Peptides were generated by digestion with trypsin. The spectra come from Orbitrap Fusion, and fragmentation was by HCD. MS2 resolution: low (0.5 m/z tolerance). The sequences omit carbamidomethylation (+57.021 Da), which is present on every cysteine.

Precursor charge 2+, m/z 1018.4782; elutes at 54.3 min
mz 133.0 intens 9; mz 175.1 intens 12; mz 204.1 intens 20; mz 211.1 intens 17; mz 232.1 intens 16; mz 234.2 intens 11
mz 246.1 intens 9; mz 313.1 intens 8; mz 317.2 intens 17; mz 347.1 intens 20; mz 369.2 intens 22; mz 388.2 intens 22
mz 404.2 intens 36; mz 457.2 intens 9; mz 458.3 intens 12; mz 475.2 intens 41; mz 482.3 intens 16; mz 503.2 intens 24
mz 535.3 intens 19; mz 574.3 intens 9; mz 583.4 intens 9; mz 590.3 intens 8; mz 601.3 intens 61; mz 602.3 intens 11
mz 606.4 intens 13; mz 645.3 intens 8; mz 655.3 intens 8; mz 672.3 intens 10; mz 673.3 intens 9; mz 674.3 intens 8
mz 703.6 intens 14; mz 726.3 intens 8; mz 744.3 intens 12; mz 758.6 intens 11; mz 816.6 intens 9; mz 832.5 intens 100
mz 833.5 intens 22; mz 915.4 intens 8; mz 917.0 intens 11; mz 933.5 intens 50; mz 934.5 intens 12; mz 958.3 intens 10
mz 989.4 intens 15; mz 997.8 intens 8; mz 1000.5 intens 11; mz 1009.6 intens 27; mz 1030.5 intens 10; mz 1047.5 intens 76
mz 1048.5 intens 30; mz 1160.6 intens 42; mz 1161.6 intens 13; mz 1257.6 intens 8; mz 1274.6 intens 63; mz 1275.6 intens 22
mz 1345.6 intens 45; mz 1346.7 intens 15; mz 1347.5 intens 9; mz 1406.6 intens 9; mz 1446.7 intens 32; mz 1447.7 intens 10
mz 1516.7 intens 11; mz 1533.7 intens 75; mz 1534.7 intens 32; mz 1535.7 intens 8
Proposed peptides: no peptide assigned
Neutral mass: 2034.942 Da